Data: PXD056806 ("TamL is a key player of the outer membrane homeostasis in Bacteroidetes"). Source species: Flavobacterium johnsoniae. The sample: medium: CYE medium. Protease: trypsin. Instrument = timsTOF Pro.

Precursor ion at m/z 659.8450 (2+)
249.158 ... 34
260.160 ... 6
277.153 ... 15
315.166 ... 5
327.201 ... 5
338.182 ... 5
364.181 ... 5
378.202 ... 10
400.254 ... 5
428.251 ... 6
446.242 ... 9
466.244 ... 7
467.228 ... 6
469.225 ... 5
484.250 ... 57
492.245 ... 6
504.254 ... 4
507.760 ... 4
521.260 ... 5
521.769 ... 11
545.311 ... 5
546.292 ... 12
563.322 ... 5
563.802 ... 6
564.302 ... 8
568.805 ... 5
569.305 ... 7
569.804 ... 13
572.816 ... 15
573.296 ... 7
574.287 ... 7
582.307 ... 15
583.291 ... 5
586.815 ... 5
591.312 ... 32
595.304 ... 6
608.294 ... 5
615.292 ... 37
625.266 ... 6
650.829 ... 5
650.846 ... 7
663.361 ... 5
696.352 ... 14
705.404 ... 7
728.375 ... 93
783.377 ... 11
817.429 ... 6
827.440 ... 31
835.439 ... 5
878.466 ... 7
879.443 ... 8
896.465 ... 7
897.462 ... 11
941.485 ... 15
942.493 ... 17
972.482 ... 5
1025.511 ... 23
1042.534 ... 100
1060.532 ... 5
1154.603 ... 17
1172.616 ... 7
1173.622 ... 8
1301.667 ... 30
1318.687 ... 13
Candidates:
1) YLTNVLMHSLQ, 50%
2) YLTNVIMHSLQ, 50%
Labelled peaks, taking the likeliest candidate: 260.160 = y2, 484.250 = y4, 615.292 = y5, 728.375 = y6, 827.440 = y7, 941.485 = y8, 1042.534 = y9, 521.769 = y9²⁺, 277.153 = b2, 378.202 = b3, 492.245 = b4, 591.312 = b5, 835.439 = b7, 1172.616 = b10, 586.815 = b10²⁺, 466.244 = y4-H2O, 467.228 = y4-NH3, 1025.511 = y9-NH3, 569.305 = y10-H2O²⁺, 569.804 = y10-NH3²⁺, 573.296 = b5-H2O, 574.287 = b5-NH3, 817.429 = b7-H2O, 521.260 = b9-H2O²⁺, 1154.603 = b10-H2O, 249.158 = a2, 563.322 = a5, 650.846 = precursor-H2O²⁺, 1318.687 = precursor, 315.166 = int TNV, 327.201 = int NVL, 338.182 = int HSL, 428.251 = int LTNV, 469.225 = int LMHS, 942.493 = y8 M+1, 1173.622 = b10 M+1